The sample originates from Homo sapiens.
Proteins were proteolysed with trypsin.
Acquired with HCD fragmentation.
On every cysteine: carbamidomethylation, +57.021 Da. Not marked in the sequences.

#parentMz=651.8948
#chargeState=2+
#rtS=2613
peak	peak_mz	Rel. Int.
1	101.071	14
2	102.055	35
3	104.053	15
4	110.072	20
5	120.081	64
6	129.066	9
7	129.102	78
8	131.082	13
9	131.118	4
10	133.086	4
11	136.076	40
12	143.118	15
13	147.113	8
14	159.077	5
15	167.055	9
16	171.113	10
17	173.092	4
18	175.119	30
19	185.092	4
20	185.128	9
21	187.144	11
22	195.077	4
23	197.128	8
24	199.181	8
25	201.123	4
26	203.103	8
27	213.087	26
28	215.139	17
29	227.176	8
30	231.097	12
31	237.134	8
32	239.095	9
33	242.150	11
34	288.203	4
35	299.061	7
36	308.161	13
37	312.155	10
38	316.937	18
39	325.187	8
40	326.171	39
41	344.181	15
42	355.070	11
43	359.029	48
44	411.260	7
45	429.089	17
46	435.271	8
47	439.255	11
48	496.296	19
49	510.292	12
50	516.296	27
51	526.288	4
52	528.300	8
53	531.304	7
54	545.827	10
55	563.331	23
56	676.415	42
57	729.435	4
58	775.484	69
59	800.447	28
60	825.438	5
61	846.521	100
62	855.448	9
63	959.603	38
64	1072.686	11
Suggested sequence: Q(deam)TLLAVLQFLR
Match confidence: confident, 99%
Other contenders: none
Mods: deamidation on Q1
Error: +3.3 ppm
Explained intensity: 57%
Cleavages seen: 9 of 10
From protein: Transcription initiation factor TFIID subunit 5 (TAF5, Q15542)
Protein positions: 95-105
Annotated peaks: y(1)+ 175.119, y(2)+ 288.203, y(3)+ 435.271, y(4)+ 563.331, y(5)+ 676.415, y(6)+ 775.484, y(7)+ 846.521, y(8)+ 959.603, y(9)+ 1072.686, b(2)+ 231.097, b(3)+ 344.181, b(5)+ 528.300, b(2)-H2O+ 213.087, b(3)-H2O+ 326.171, b(4)-H2O+ 439.255, b(5)-H2O+ 510.292, a(1)+ 102.055, a(2)+ 203.103, internal AV-CO 143.118, internal AV 171.113, internal LA 185.128, internal TL-CO 187.144, internal TL-H2O 197.128, internal LL-CO 199.181, internal TL 215.139, internal LL 227.176, internal LQ 242.150, Imm-Q 101.071, Imm-F 120.081